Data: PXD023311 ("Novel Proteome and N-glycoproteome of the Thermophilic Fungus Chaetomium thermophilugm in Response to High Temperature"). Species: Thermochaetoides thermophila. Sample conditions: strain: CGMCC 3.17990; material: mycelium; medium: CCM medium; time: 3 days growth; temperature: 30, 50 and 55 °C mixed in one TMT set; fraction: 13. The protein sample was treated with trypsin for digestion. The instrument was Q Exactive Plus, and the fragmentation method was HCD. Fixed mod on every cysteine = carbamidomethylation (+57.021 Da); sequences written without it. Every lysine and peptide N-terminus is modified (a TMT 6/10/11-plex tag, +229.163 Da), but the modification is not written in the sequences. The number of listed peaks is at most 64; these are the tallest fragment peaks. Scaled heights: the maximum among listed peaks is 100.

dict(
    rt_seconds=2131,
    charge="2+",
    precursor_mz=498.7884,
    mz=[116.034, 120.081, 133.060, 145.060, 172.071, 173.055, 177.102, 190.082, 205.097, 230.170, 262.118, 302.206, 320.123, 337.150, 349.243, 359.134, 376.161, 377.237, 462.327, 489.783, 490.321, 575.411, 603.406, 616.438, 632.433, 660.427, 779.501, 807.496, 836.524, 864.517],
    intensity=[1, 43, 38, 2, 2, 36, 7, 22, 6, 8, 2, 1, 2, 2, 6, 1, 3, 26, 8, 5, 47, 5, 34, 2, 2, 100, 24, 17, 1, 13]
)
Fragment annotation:
y1 +N 133.06
y2 +G 190.08
y3 +F 337.15
b1 +F 377.24
b2 +L 490.32
b3 +L 603.41
b4 +G 660.43
b5 +F 807.50
b6 +G 864.52
y1-NH3 116.03
y2-H2O 172.07
y2-NH3 173.06
y3-NH3 320.12
y4-H2O 376.16
a1 349.24
a2 462.33
a3 575.41
a4 632.43
a5 779.50
a6 836.52
p-H2O++ 489.78
int. GF-CO 177.10
int. GF 205.10
int. GFG 262.12
immonium F 120.08
cleaved tag 230.17
What it could be:
1. FLLGFGN [85%]
2. FILGFGN [15%]
Formula: C46[13C]4H74N9[15N]O11; Calculated monoisotopic mass: 995.5643 Da; Mass error: -2.1 ppm; Share of listed intensity explained: 99%; Bond coverage: 6 of 6; Measured neutral mass: 995.562 Da; Order not shown by the fragments: none